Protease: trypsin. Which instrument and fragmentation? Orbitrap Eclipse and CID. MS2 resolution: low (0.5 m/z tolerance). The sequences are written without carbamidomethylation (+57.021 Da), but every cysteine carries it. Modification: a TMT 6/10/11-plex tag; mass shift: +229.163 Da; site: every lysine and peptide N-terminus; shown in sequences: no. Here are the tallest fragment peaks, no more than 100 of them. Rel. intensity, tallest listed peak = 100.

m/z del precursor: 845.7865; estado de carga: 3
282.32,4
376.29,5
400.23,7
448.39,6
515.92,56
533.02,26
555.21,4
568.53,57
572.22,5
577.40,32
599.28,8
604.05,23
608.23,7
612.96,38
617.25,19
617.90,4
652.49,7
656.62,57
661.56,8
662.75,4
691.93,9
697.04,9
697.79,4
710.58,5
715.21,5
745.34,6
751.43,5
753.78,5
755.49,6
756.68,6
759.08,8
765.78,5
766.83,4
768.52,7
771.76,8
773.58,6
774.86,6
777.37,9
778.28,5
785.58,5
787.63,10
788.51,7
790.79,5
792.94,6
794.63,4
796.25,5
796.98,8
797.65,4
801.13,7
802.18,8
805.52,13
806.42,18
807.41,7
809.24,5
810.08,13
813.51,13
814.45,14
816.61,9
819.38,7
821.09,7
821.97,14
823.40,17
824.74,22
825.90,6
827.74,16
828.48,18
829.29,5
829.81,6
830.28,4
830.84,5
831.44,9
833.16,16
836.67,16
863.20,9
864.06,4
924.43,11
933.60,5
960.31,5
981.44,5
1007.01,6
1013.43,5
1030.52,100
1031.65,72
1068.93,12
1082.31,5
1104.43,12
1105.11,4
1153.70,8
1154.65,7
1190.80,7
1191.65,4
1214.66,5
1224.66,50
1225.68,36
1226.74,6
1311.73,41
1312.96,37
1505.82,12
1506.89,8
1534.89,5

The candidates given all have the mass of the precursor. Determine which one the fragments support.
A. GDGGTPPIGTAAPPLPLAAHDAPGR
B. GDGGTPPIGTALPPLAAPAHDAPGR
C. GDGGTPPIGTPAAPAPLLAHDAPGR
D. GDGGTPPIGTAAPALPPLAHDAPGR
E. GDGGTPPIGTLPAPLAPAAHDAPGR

Select D (GDGGTPPIGTAAPALPPLAHDAPGR). The b and y ion matches total 21 for A, 15 for B, 16 for C, 25 for D and 14 for E.

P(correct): 99%
Fragment assignments: 400.23 y4, 515.92 y10 2+, 577.40 b11 2+, 604.05 b12-H2O 2+, 612.96 b12 2+, 617.25 b5, 656.62 y13 2+, 691.93 y14 2+, 697.04 b14 2+, 792.94 b16-H2O 2+, 802.18 b16 2+, 806.42 y17 2+, 819.38 y8-NH3, 863.20 y18 2+, 924.43 b8, 981.44 b9, 1030.52 y10, 1031.65 y10 isotope, 1068.93 b21 2+, 1104.43 b22 2+, 1153.70 b11, 1154.65 b11 isotope, 1214.66 y12, 1224.66 b12, 1225.68 b12 isotope, 1311.73 y13, 1505.82 b15, 1506.89 b15 isotope